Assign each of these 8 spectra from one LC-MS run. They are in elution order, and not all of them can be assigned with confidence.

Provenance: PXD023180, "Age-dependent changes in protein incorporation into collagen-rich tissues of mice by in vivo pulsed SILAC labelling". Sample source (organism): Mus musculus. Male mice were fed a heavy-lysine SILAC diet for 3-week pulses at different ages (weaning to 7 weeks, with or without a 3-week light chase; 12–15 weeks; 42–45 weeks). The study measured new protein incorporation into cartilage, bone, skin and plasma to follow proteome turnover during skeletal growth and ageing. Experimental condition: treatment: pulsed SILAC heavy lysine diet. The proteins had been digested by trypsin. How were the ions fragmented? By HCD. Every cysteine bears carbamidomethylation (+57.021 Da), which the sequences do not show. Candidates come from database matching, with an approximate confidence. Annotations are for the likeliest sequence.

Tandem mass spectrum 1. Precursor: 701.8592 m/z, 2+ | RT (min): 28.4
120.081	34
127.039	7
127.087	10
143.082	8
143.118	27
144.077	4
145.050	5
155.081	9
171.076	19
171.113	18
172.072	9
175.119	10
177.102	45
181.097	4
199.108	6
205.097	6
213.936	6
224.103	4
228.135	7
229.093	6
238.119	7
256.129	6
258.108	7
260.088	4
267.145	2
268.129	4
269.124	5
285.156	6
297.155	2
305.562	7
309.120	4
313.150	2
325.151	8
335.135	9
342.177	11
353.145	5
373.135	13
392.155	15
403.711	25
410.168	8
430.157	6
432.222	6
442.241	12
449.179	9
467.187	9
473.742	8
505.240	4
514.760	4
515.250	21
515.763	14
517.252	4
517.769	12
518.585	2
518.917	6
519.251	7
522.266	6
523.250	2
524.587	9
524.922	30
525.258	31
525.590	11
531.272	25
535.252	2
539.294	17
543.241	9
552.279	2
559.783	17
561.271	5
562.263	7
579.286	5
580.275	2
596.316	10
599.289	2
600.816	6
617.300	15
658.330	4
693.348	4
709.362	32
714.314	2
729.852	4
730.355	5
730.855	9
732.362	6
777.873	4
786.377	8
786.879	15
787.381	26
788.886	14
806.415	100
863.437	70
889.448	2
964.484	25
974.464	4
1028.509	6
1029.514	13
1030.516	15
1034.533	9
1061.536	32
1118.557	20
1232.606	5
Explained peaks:
| m/z | ion |
|---|---|
| 175.119 | y1+ +R |
| 442.241 | y4+ +P[+15.9949]GP |
| 539.294 | y5+ +P |
| 596.316 | y6+ +G |
| 709.362 | y7+ +P[+15.9949] |
| 806.415 | y8+ +P |
| 403.711 | y8++ |
| 863.437 | y9+ +G |
| 432.222 | y9++ |
| 964.484 | y10+ +T |
| 1061.536 | y11+ +P |
| 531.272 | y11++ |
| 1118.557 | y12+ +G |
| 559.783 | y12++ |
| 1232.606 | y13+ +N |
| 171.113 | b2+ +GL |
| 285.156 | b3+ +N |
| 342.177 | b4+ +G |
| 473.742 | y10-H2O++ |
| 267.145 | b3-H2O+ |
| 268.129 | b3-NH3+ |
| 325.151 | b4-NH3+ |
| 522.266 | b6-H2O+ |
| 523.250 | b6-NH3+ |
| 579.286 | b7-H2O+ |
| 580.275 | b7-NH3+ |
| 143.118 | a2+ |
| 693.348 | prec-NH3++ |
| 127.087 | internal GP-CO |
| 143.082 | internal P[+15.9949]G-CO |
| 144.077 | internal NG-CO |
| 155.081 | internal GP |
| 171.076 | internal P[+15.9949]G |
| 172.072 | internal NG |
| 181.097 | internal PT-H2O |
| 199.108 | internal PT |
| 228.135 | internal LN |
| 238.119 | internal GPT-H2O |
| 256.129 | internal GPT |
| 269.124 | internal NGP |
| 313.150 | internal GPTG |
| 535.252 | internal PP[+15.9949]GPP[+15.9949]G |
Ranked matches:
  GLNGPTGPP[+15.9949]GPP[+15.9949]GPR 70%
  none of these 30%

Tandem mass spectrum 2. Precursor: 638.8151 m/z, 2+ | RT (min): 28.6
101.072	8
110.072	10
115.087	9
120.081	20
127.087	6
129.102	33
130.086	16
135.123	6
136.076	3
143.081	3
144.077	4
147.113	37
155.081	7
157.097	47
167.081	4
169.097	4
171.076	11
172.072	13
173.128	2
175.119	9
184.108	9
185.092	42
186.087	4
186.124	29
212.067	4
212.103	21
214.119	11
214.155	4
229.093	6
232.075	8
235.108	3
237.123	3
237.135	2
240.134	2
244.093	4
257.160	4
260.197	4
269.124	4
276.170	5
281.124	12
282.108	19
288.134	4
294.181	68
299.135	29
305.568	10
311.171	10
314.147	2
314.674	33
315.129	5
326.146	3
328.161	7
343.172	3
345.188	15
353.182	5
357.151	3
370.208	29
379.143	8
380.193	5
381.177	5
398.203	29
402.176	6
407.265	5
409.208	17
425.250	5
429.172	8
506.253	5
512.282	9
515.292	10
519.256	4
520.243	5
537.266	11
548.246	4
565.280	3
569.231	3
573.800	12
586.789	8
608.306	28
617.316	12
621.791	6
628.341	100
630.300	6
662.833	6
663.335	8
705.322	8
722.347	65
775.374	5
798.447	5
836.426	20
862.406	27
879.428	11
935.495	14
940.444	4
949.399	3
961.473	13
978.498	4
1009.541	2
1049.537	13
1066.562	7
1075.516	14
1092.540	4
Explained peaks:
| m/z | ion |
|---|---|
| 147.113 | y1+ +K |
| 294.181 | y2+ +F |
| 409.208 | y3+ +D |
| 537.266 | y4+ +Q |
| 608.306 | y5+ +A |
| 722.347 | y6+ +N |
| 879.428 | y7+ +R[+0.9840] |
| 978.498 | y8+ +V |
| 1092.540 | y9+ +N |
| 185.092 | b2+ +SP |
| 299.135 | b3+ +N |
| 398.203 | b4+ +V |
| 129.102 | y1-H2O+ |
| 130.086 | y1-NH3+ |
| 276.170 | y2-H2O+ |
| 519.256 | y4-H2O+ |
| 520.243 | y4-NH3+ |
| 705.322 | y6-NH3+ |
| 862.406 | y7-NH3+ |
| 961.473 | y8-NH3+ |
| 1075.516 | y9-NH3+ |
| 586.789 | y10-NH3++ |
| 167.081 | b2-H2O+ |
| 281.124 | b3-H2O+ |
| 282.108 | b3-NH3+ |
| 380.193 | b4-H2O+ |
| 381.177 | b4-NH3+ |
| 157.097 | a2+ |
| 370.208 | a4+ |
| 630.300 | prec-NH3++ |
| 184.108 | internal PN-CO |
| 186.087 | internal NA |
| 186.124 | internal NV-CO |
| 212.103 | internal PN |
| 214.119 | internal NV |
| 244.093 | internal QD |
| 257.160 | internal VR[+0.9840] |
| 311.171 | internal PNV |
| 314.147 | internal NAQ |
| 315.129 | internal AQD |
| 343.172 | internal R[+0.9840]NA |
| 429.172 | internal NAQD |
| 101.072 | imm. Q |
| 120.081 | imm. F |
Ranked matches:
  SPNVR[+0.9840]NAQDFK 99%
Modified residues: citrullination on R5; Stretches of unproven order: S1-P2

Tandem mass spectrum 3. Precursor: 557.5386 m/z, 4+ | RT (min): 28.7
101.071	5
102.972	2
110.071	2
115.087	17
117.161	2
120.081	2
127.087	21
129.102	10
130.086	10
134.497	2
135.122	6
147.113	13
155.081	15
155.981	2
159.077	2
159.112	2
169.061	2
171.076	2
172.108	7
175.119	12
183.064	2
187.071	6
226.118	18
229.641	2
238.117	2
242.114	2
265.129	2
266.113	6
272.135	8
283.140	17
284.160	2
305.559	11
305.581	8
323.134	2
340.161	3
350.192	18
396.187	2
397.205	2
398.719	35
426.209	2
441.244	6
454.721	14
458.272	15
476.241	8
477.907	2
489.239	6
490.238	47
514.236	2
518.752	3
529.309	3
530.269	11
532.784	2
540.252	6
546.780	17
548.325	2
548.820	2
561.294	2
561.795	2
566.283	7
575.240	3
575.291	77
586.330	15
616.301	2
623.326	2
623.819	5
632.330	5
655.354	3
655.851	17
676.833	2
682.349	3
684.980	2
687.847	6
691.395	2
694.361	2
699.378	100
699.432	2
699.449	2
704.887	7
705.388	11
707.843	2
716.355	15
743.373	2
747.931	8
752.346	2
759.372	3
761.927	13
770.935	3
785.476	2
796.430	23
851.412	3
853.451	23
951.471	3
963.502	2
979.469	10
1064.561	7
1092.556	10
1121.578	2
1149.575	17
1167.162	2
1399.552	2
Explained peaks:
| m/z | ion |
|---|---|
| 175.119 | y1+ +R |
| 458.272 | y4+ +P[+15.9949]GI |
| 229.641 | y4++ |
| 529.309 | y5+ +A |
| 586.330 | y6+ +G |
| 699.378 | y7+ +P[+15.9949] |
| 350.192 | y7++ |
| 796.430 | y8+ +P |
| 398.719 | y8++ |
| 853.451 | y9+ +G |
| 187.071 | b2+ +GE |
| 752.346 | b8+ |
| 851.412 | b9+ +V |
| 426.209 | b9++ |
| 454.721 | b10++ +G |
| 979.469 | b11+ +A |
| 490.238 | b11++ |
| 1092.556 | b12+ +L |
| 546.780 | b12++ |
| 1149.575 | b13+ +G |
| 575.291 | b13++ |
| 623.819 | b14++ +P |
| 687.847 | b15++ +Q |
| 716.355 | b16++ +G |
| 477.907 | b16+++ |
| 441.244 | y4-NH3+ |
| 682.349 | y7-NH3+ |
| 169.061 | b2-H2O+ |
| 566.283 | b13-H2O++ |
| 707.843 | b16-NH3++ |
| 159.077 | a2+ |
| 951.471 | a11+ |
| 1064.561 | a12+ |
| 1121.578 | a13+ |
| 127.087 | internal GP-CO |
| 155.081 | internal GP |
| 171.076 | internal P[+15.9949]G |
| 226.118 | internal PQ |
| 242.114 | internal P[+15.9949]GA |
| 283.140 | internal GPQ |
| 284.160 | internal P[+15.9949]GI |
| 340.161 | internal GPQG |
| 396.187 | internal QGPP[+15.9949] |
| 101.071 | imm. Q |
| 110.071 | imm. H |
Ranked matches:
  GEAGHRGSVGALGPQGPP[+15.9949]GAP[+15.9949]GIR 75%
  none of these 25%

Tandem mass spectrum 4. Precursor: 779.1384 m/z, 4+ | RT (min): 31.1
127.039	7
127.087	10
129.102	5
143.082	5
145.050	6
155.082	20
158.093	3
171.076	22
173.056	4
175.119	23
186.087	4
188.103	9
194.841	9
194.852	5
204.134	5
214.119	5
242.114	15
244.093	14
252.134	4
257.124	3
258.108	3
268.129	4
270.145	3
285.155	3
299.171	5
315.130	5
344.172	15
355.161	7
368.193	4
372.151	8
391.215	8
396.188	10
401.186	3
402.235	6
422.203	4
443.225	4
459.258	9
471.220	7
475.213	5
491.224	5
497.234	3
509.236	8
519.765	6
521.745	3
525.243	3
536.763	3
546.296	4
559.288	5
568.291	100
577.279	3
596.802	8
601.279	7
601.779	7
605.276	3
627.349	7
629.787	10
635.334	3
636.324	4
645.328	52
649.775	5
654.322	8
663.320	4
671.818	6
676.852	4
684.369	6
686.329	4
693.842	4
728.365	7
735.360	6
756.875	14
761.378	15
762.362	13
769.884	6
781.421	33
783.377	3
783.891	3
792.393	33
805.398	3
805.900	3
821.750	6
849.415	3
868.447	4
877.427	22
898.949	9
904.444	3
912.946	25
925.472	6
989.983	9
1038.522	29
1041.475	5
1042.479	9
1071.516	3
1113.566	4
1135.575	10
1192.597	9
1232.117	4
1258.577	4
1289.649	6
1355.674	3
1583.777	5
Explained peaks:
| m/z | ion |
|---|---|
| 204.134 | y2+ +GK |
| 402.235 | y4+ +PT |
| 459.258 | y5+ +G |
| 627.349 | y7+ +PA |
| 684.369 | y8+ +G |
| 781.421 | y9+ +P |
| 391.215 | y9++ |
| 868.447 | y10+ +S |
| 925.472 | y11+ +G |
| 1038.522 | y12+ +P[+15.9949] |
| 519.765 | y12++ |
| 1135.575 | y13+ +P |
| 568.291 | y13++ |
| 1192.597 | y14+ +G |
| 596.802 | y14++ |
| 1289.649 | y15+ +P |
| 645.328 | y15++ |
| 173.056 | b2+ +DG |
| 244.093 | b3+ +A |
| 315.130 | b4+ +A |
| 372.151 | b5+ +G |
| 471.220 | b6+ +V |
| 671.818 | b15++ |
| 728.365 | b16++ +L |
| 756.875 | b17++ +G |
| 1583.777 | b18+ +A |
| 792.393 | b18++ |
| 877.427 | b20++ +P[+15.9949]G |
| 912.946 | b21++ +A |
| 989.983 | b23++ +PG |
| 129.102 | y1-H2O+ |
| 559.288 | y13-H2O++ |
| 443.225 | a6+ |
| 127.087 | internal PG-CO |
| 143.082 | internal AA |
| 155.082 | internal PG |
| 171.076 | internal P[+15.9949]G |
| 242.114 | internal GAP[+15.9949] |
| 252.134 | internal PGP |
| 257.124 | internal GAAG |
| 258.108 | internal P[+15.9949]GS |
| 268.129 | internal GPP[+15.9949] |
| 299.171 | internal AAGV |
| 355.161 | internal PP[+15.9949]GS |
| 396.188 | internal P[+15.9949]GAPG |
| 422.203 | internal PGPP[+15.9949]G |
| 509.236 | internal PGPP[+15.9949]GS |
Ranked matches:
  DGAAGVKGDRGETGALGAP[+15.9949]GAPGPP[+15.9949]GSPGPAGPTGK 75%
  none of these 25%

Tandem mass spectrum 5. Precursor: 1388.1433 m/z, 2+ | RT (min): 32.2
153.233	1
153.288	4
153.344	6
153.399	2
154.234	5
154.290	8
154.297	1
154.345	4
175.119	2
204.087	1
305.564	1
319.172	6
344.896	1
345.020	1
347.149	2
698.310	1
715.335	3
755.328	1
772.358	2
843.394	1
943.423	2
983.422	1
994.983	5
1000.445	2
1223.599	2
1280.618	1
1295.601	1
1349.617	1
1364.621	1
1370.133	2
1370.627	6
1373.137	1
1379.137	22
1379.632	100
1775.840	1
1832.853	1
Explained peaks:
| m/z | ion |
|---|---|
| 175.119 | y1+ +R |
| 319.172 | y3+ +SG |
| 715.335 | y7+ |
| 772.358 | y8+ +G |
| 843.394 | y9+ +A |
| 1223.599 | y13+ |
| 1280.618 | y14+ +G |
| 1775.840 | y19+ |
| 1832.853 | y20+ +G |
| 994.983 | y21++ +R |
| 1295.601 | y28++ |
| 943.423 | b10+ |
| 1000.445 | b11+ +G |
| 1364.621 | b15+ |
| 698.310 | y7-NH3+ |
| 755.328 | y8-NH3+ |
| 983.422 | b11-NH3+ |
| 1379.137 | prec-H2O++ |
| 1379.632 | prec-NH3++ |
Ranked matches:
  QGPSGSSGERGPP[+15.9949]GPMGPP[+15.9949]GLAGPP[+15.9949]GESGR 30%
  none of these 70%

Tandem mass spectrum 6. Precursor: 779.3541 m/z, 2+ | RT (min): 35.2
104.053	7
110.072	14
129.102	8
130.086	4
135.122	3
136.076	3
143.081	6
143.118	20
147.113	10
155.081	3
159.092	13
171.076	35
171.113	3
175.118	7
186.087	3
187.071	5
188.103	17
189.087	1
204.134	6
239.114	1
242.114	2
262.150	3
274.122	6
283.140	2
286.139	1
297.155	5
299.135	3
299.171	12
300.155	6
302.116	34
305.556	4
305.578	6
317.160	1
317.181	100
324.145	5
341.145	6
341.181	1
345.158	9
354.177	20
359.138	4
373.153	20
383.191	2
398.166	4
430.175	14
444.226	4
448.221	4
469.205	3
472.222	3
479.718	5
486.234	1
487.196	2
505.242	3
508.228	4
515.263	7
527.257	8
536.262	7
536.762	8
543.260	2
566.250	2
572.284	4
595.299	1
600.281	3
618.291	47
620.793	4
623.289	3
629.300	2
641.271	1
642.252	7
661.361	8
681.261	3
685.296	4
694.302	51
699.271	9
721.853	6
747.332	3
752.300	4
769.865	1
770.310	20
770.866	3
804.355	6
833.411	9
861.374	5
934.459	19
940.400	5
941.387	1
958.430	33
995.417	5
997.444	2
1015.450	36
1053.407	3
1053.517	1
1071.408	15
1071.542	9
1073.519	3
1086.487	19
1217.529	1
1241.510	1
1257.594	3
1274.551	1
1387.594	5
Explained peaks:
| m/z | ion |
|---|---|
| 147.113 | y1+ +K |
| 204.134 | y2+ +G |
| 317.181 | y3+ +P[+15.9949] |
| 448.221 | y4+ +M |
| 505.242 | y5+ +G |
| 618.291 | y6+ +P[+15.9949] |
| 747.332 | y7+ +E |
| 804.355 | y8+ +G |
| 861.374 | y9+ +G |
| 958.430 | y10+ +P |
| 479.718 | y10++ |
| 1015.450 | y11+ +G |
| 508.228 | y11++ |
| 1086.487 | y12+ +A |
| 1217.529 | y13+ +M |
| 1274.551 | y14+ +G |
| 1387.594 | y15+ +P[+15.9949] |
| 694.302 | y15++ |
| 171.113 | b2+ +GI |
| 341.181 | b4+ +P[+15.9949]G |
| 472.222 | b5+ +M |
| 543.260 | b6+ +A |
| 600.281 | b7+ +G |
| 129.102 | y1-H2O+ |
| 130.086 | y1-NH3+ |
| 299.171 | y3-H2O+ |
| 300.155 | y3-NH3+ |
| 997.444 | y11-H2O+ |
| 685.296 | y15-H2O++ |
| 143.118 | a2+ |
| 444.226 | a5+ |
| 515.263 | a6+ |
| 572.284 | a7+ |
| 143.081 | internal P[+15.9949]G-CO |
| 155.081 | internal GP |
| 171.076 | internal P[+15.9949]G |
| 187.071 | internal GE |
| 283.140 | internal AGPG |
| 302.116 | internal P[+15.9949]GM |
| 341.145 | internal PGGE |
| 359.138 | internal GMP[+15.9949]G |
| 373.153 | internal P[+15.9949]GMA |
| 430.175 | internal P[+15.9949]GMAG |
| 104.053 | imm. M |
Ranked matches:
  GIP[+15.9949]GMAGPGGEP[+15.9949]GMP[+15.9949]GK 90%
Modified residues: oxidation on P3, oxidation on P12 and oxidation on P15; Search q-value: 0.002; Stretches of unproven order: G1-I2

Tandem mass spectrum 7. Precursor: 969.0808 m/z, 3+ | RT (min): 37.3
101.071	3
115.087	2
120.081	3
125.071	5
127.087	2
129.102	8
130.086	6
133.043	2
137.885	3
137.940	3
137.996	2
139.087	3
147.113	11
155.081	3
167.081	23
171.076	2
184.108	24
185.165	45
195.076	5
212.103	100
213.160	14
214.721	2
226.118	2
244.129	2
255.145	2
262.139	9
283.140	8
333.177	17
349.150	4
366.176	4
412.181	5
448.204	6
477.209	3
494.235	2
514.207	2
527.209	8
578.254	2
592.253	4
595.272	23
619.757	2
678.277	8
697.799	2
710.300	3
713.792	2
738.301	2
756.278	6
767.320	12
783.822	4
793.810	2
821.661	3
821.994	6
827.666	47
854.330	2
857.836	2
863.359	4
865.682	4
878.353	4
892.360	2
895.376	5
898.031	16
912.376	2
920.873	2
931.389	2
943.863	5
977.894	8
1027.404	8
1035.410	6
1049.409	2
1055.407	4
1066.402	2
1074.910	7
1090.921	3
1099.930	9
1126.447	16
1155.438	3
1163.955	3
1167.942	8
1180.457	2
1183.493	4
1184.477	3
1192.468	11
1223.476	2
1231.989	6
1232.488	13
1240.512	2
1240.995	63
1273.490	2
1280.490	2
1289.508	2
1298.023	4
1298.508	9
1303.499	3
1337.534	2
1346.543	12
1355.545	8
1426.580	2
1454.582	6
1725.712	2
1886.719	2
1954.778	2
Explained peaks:
| m/z | ion |
|---|---|
| 147.113 | y1+ +K |
| 262.139 | y2+ +D |
| 333.177 | y3+ +A |
| 448.204 | y4+ +D |
| 595.272 | y5+ +F |
| 710.300 | y6+ +D |
| 767.320 | y7+ +G |
| 895.376 | y8+ +Q |
| 1055.407 | y9+ +C |
| 1126.447 | y10+ +A |
| 1454.582 | y14+ |
| 1725.712 | y16+ +RD |
| 863.359 | y16++ |
| 920.873 | y17++ +D |
| 1954.778 | y18+ +N |
| 977.894 | y18++ |
| 1035.410 | y19++ +D |
| 1099.930 | y20++ +E |
| 1163.955 | y21++ +Q |
| 1192.468 | y22++ +G |
| 1240.995 | y23++ +P |
| 1298.023 | y24++ +N |
| 865.682 | y24+++ |
| 1346.543 | y25++ +P |
| 898.031 | y25+++ |
| 213.160 | b2+ +LV |
| 129.102 | y1-H2O+ |
| 130.086 | y1-NH3+ |
| 244.129 | y2-H2O+ |
| 878.353 | y8-NH3+ |
| 1280.490 | y12-H2O+ |
| 1090.921 | y20-H2O++ |
| 1155.438 | y21-NH3++ |
| 1231.989 | y23-H2O++ |
| 1232.488 | y23-NH3++ |
| 1289.508 | y24-NH3++ |
| 1337.534 | y25-H2O++ |
| 185.165 | a2+ |
| 127.087 | internal PG-CO |
| 155.081 | internal PG |
| 184.108 | internal PN-CO |
| 212.103 | internal PN |
| 283.140 | internal PGQ |
| 366.176 | internal PNPG |
| 412.181 | internal PGQE |
| 494.235 | internal PNPGQ |
| 527.209 | internal PGQED |
| 101.071 | imm. Q |
| 120.081 | imm. F |
| 133.043 | imm. C(cam) |
| 1298.508 | y24++ isotope |
Ranked matches:
  LVPNPGQEDNDRDGVGDACQGDFDADK with an M+1 precursor 85%
  none of these 15%
Modified residues: only the fixed ones; Stretches of unproven order: L1-V2, R12-D13, G14-D17

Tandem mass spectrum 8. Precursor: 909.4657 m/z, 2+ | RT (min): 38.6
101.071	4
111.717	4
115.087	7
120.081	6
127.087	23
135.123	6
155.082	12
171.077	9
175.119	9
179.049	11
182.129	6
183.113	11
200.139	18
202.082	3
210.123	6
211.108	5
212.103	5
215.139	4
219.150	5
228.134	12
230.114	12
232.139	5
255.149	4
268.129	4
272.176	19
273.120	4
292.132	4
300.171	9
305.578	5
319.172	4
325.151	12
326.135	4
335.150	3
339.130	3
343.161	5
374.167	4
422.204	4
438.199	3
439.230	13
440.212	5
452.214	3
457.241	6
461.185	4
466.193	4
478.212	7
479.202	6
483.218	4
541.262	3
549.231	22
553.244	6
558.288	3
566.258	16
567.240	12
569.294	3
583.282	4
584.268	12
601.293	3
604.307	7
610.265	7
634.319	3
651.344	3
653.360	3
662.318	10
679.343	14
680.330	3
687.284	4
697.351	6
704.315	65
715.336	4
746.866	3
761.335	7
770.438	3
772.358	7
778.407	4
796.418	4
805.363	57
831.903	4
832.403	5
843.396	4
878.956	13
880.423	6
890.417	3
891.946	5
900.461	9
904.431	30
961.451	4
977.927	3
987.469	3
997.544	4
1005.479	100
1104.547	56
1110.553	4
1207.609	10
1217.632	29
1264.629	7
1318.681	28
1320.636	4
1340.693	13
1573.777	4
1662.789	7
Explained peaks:
| m/z | ion |
|---|---|
| 175.119 | y1+ +R |
| 335.150 | y2+ +C |
| 479.202 | y4+ +GS |
| 704.315 | y6+ +PQ |
| 805.363 | y7+ +T |
| 904.431 | y8+ +V |
| 1005.479 | y9+ +T |
| 1104.547 | y10+ +V |
| 1217.632 | y11+ +L |
| 1318.681 | y12+ +T |
| 228.134 | b2+ +QV |
| 343.161 | b3+ +D |
| 601.293 | b5+ +R[+0.9840]T |
| 687.284 | y6-NH3+ |
| 987.469 | y9-H2O+ |
| 1573.777 | y14-NH3+ |
| 210.123 | b2-H2O+ |
| 211.108 | b2-NH3+ |
| 325.151 | b3-H2O+ |
| 326.135 | b3-NH3+ |
| 483.218 | b4-NH3+ |
| 583.282 | b5-H2O+ |
| 584.268 | b5-NH3+ |
| 697.351 | b6-NH3+ |
| 796.418 | b7-NH3+ |
| 101.071 | a1+ |
| 200.139 | a2+ |
| 900.461 | prec-H2O++ |
| 215.139 | internal TL |
| 273.120 | internal DR[+0.9840] |
| 374.167 | internal DR[+0.9840]T |
Ranked matches:
  QVDR[+0.9840]TLVTVTPQGSCR 75%
  none of these 25%